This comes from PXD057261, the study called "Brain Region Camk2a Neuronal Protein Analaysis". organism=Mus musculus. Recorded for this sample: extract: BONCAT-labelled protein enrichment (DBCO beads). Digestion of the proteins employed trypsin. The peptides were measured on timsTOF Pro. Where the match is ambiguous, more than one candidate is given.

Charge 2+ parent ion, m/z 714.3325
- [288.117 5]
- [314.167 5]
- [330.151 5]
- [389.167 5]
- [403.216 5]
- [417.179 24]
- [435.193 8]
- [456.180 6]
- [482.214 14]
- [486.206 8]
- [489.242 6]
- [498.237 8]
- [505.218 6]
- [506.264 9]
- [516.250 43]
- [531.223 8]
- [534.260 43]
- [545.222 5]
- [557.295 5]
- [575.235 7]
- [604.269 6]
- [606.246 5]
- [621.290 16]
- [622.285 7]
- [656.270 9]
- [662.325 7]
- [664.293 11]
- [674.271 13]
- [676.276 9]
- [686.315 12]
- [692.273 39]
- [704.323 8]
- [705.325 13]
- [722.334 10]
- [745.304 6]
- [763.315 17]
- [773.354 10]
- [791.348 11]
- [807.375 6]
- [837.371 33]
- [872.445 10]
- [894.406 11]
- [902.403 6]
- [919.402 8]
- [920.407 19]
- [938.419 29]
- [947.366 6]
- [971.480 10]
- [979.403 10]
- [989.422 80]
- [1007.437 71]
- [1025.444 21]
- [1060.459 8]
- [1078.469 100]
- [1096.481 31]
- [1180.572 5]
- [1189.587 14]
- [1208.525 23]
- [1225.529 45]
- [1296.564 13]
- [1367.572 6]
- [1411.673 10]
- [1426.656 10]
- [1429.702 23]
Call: VTM[+15.9949]SVSTDTSAEAL - confident
Mods: oxidation on M3
Theoretical neutral mass: 1426.6497 Da
Error: +0.5 ppm
Explained intensity: 56%
Bond coverage: 10 of 13
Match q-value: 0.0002
Protein: Cannabinoid receptor 1 (Cnr1, P47746)
Protein positions: 460-473
Neutral mass: 1426.650 Da
Assignments:
- [288.117 5] [internal-SAE]
- [314.167 5] [y3-H2O]
- [330.151 5] [b3-H2O]
- [389.167 5] [internal-TSAE]
- [403.216 5] [y4]
- [417.179 24] [b4-H2O]
- [435.193 8] [b4]
- [456.180 6] [unknown]
- [482.214 14] [unknown]
- [486.206 8] [unknown]
- [489.242 6] [unknown]
- [498.237 8] [unknown]
- [505.218 6] [unknown]
- [506.264 9] [a5]
- [516.250 43] [b5-H2O]
- [531.223 8] [unknown]
- [534.260 43] [b5]
- [545.222 5] [unknown]
- [557.295 5] [b6-CH4SO]
- [575.235 7] [unknown]
- [604.269 6] [unknown]
- [606.246 5] [unknown]
- [621.290 16] [b6]
- [622.285 7] [unknown]
- [656.270 9] [unknown]
- [662.325 7] [unknown]
- [664.293 11] [unknown]
- [674.271 13] [unknown]
- [676.276 9] [unknown]
- [686.315 12] [unknown]
- [692.273 39] [unknown]
- [704.323 8] [b7-H2O]
- [705.325 13] [prec-H2O 2+]
- [722.334 10] [b7]
- [745.304 6] [unknown]
- [763.315 17] [unknown]
- [773.354 10] [unknown]
- [791.348 11] [unknown]
- [807.375 6] [y8]
- [837.371 33] [b8]
- [872.445 10] [unknown]
- [894.406 11] [y9]
- [902.403 6] [unknown]
- [919.402 8] [unknown]
- [920.407 19] [b9-H2O]
- [938.419 29] [b9]
- [947.366 6] [unknown]
- [971.480 10] [unknown]
- [979.403 10] [unknown]
- [989.422 80] [unknown]
- [1007.437 71] [b10-H2O]
- [1025.444 21] [b10]
- [1060.459 8] [unknown]
- [1078.469 100] [b11-H2O]
- [1096.481 31] [b11]
- [1180.572 5] [unknown]
- [1189.587 14] [unknown]
- [1208.525 23] [unknown]
- [1225.529 45] [b12]
- [1296.564 13] [b13]
- [1367.572 6] [unknown]
- [1411.673 10] [unknown]
- [1426.656 10] [unknown]
- [1429.702 23] [unknown]